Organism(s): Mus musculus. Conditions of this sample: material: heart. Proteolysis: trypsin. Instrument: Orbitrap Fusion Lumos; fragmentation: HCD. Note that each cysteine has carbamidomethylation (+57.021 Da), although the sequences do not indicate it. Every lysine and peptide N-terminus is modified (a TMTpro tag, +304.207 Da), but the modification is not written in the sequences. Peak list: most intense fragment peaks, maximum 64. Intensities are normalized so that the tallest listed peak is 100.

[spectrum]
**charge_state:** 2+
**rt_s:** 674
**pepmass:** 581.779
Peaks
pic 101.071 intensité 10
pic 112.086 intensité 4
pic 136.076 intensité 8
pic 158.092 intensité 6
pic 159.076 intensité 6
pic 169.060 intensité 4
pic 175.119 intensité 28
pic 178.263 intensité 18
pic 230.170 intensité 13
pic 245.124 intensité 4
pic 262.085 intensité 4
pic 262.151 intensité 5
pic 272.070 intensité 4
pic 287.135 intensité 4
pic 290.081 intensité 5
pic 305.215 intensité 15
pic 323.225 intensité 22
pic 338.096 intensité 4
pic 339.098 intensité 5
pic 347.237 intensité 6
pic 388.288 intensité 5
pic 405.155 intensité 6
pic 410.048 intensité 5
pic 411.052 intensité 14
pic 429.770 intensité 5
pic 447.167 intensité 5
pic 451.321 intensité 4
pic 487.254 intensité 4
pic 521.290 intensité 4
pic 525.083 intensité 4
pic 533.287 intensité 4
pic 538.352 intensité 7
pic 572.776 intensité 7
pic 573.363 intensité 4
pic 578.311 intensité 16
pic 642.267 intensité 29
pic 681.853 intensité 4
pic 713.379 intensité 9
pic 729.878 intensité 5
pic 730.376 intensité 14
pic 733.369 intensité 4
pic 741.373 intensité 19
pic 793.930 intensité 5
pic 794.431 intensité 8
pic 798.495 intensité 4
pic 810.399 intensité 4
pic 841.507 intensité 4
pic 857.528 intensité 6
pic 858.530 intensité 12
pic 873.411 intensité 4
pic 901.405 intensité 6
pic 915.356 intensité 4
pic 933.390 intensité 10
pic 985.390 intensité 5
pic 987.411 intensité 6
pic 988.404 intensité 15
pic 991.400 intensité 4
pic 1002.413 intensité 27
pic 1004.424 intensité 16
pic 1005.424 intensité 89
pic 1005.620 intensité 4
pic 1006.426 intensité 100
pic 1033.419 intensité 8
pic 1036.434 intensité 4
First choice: SEGYCSR
How sure: near certain
Modifications: only the fixed ones; Formula: C41[13C]7H76N12[15N]2O17S; Monoisotopic mass: 1161.5409 Da; Backbone bonds with an ion: 5 of 6; Observed mass: 1161.543 Da; Stretches of unproven order: S1-E2
Fragment assignments:
* 175.119 = y1+
* 262.151 = y2+
* 642.267 = y5+
* 521.290 = b2+
* 578.311 = b3+
* 741.373 = b4+
* 901.405 = b5+
* 158.092 = y1-NH3+
* 245.124 = y2-NH3+
* 405.155 = y3-NH3+
* 713.379 = a4+
* 873.411 = a5+
* 572.776 = parent-H2O++
* 112.086 = imm R-NH3
* 136.076 = imm Y
* 305.215 = tag ion